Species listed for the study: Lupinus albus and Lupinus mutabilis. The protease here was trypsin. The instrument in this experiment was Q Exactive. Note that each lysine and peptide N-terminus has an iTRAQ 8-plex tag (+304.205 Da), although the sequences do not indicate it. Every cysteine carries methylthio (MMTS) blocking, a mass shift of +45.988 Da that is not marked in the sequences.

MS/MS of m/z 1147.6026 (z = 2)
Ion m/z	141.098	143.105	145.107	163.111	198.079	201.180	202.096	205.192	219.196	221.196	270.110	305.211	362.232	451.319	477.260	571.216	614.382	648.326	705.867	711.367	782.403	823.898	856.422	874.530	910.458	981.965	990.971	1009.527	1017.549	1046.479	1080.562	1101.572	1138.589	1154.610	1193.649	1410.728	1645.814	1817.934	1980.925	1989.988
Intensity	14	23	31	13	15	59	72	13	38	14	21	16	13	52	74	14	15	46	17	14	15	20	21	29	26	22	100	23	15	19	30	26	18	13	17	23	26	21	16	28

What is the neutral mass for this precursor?
2293.191 Da; that is (m/z − 1.00728) times 2.

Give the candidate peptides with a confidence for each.
GN[+0.9840]AYAQVAIGTDDVYK
Est. probability: 0.99

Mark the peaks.
305.21 = intact tag; 362.23 = b1; 451.32 = y1; 477.26 = b2; 614.38 = y2; 711.37 = b4; 782.40 = b5; 910.46 = b6; 1009.53 = b7; 1080.56 = b8; 1101.57 = y7; 1193.65 = b9